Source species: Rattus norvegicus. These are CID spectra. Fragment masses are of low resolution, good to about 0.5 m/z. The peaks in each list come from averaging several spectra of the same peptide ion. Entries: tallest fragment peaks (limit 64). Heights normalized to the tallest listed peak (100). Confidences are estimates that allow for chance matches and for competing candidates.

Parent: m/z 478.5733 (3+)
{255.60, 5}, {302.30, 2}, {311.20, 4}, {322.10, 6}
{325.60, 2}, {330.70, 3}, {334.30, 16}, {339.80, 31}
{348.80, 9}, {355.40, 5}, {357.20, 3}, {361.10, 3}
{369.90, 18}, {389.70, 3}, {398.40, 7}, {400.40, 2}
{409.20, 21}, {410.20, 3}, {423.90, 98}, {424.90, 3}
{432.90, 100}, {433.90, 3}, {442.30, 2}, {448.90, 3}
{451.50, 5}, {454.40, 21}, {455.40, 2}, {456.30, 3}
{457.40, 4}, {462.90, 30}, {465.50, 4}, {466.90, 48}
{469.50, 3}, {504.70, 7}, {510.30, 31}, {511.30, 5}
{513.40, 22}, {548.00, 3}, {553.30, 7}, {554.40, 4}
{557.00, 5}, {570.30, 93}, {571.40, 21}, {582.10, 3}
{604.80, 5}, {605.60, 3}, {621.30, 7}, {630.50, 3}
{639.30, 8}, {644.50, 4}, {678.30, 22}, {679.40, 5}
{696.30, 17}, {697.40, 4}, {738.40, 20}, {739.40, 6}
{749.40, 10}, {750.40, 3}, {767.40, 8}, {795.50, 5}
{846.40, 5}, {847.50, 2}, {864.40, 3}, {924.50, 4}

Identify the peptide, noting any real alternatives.
KEVNVPAGETSM[Oxidation]R [99%]

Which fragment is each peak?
{"322.10": "y(2)", "334.30": "b(6) 2+", "339.80": "y(6)-H2O 2+", "348.80": "y(6) 2+", "357.20": "b(3)", "369.90": "b(7) 2+", "409.20": "y(3)", "410.20": "y(3) isotope", "423.90": "y(8)-H2O 2+", "432.90": "y(8) 2+", "462.90": "b(9) 2+", "510.30": "y(4)", "511.30": "y(4) isotope", "513.40": "b(10) 2+", "553.30": "b(5)-NH3", "570.30": "b(5)", "571.40": "b(5) isotope", "639.30": "y(5)", "678.30": "y(6)-H2O", "679.40": "y(6)-H2O isotope", "696.30": "y(6)", "697.40": "y(6) isotope", "738.40": "b(7)", "739.40": "b(7) isotope", "767.40": "y(7)", "795.50": "b(8)", "864.40": "y(8)", "924.50": "b(9)"}

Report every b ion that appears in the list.
b3, b5, b6, b7, b8, b9 and b10.